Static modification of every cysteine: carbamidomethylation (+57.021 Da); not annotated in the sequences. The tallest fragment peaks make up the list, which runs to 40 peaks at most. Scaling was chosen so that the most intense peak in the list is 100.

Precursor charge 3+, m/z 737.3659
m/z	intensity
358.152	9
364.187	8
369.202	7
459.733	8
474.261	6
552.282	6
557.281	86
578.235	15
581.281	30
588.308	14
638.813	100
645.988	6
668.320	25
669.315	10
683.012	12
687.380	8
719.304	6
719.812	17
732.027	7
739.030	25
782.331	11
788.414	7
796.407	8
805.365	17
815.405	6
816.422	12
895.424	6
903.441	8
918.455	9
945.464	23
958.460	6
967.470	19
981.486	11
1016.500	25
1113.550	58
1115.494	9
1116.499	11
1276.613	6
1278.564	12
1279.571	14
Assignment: YIESDNKESLIIHSPDGHR
Match probability: 90%
Not ruled out: none
Molecular formula: C95H148N28O33; Explained intensity: 20%; Source protein: VOC domain-containing protein (EDS130_LOCUS11624, A0A815S1R2); Protein positions: 119-137; Neutral mass: 2209.076 Da; Order not shown by the fragments: E3-I11, P15-D16, G17-R19
Assigned peaks: y3 369.202, y8++ 459.733, y5 581.281, y6 668.320, y18+++ 683.012, y7 805.365, b14++ 815.405, y8 918.455, y17-H2O++ 958.460, y17++ 967.470

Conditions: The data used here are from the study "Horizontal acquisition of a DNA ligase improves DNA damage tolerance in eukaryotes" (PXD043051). Species: Adineta vaga. The sample: material: whole animal soluble protein extract. Digested with trypsin. The mass spectrometer was timsTOF Pro.